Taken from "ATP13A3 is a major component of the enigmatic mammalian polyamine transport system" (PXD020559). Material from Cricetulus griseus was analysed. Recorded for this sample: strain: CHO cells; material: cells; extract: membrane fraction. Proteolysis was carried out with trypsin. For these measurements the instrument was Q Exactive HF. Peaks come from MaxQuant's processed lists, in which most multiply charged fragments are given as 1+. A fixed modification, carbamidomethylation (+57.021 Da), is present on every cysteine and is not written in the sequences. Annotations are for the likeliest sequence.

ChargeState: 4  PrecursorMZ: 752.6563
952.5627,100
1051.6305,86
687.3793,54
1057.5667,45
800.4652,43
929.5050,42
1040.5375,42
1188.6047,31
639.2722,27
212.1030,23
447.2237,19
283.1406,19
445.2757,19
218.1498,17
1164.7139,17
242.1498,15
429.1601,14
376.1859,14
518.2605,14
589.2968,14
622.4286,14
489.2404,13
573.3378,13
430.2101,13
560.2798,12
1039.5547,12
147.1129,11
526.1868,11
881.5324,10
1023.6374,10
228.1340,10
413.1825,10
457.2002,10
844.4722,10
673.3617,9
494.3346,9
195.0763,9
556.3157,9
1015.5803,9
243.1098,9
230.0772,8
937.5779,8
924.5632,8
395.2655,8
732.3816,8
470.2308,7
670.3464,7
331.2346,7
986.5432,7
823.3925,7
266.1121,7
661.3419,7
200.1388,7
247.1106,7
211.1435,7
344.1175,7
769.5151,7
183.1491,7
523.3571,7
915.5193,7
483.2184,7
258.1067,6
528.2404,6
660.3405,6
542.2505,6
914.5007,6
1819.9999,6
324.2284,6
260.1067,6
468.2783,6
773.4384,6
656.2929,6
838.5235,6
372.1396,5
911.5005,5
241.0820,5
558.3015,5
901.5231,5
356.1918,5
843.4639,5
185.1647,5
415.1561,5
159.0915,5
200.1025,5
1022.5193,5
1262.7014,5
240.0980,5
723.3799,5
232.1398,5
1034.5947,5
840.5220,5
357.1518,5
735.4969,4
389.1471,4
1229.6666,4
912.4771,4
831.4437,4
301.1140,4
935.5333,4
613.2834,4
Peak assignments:
147.1129,y1
183.1491,PI-CO internal
195.0763,b2-NH3
200.1025,QA internal
200.1388,y2-H2O
211.1435,PI internal
212.1030,b2
218.1498,y2
228.1340,NL internal
230.0772,DN internal
240.0980,QE-H2O internal
242.1498,IQ internal
243.1098,NQ internal
258.1067,QE internal
260.1067,MQ internal
266.1121,b3-NH3
283.1406,b3
301.1140,AGGD internal
324.2284,PIL internal
331.2346,y3
344.1175,GGDN internal
356.1918,INQ internal
357.1518,NQN internal
389.1471,MQE internal
395.2655,PILA internal
413.1825,b4-NH3
430.2101,b4
445.2757,y4
494.3346,PILAV internal
558.3015,b5
573.3378,y5
670.3464,y6-NH3
687.3793,y6
800.4652,y7
881.5324,b8
911.5005,y8-H2O
912.4771,y8-NH3
924.5632,a9
929.5050,y8
935.5333,b9-NH3
952.5627,b9
1023.6374,a10
1034.5947,b10-NH3
1039.5547,y9-H2O
1040.5375,y9-NH3
1051.6305,b10
1057.5667,y9
1164.7139,b11
1188.6047,y10
1819.9999,b18
Shortlist:
1. NPAFKPILAVIQAGGDNLMQEINQNLAK, probability 99%
Modified residues: none | Formula: C133H219N37O40S | Precursor mass error: +0.0 ppm | Intensity explained: 67% | Bonds covered: 18 of 27 | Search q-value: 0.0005 | Protein match: Monofunctional C1-tetrahydrofolate synthase, mitochondrial (Mthfd1l, G3GU10) | Organism: Cricetulus griseus | Stretches of unproven order: N1-P2, P6-L8, Q12-L18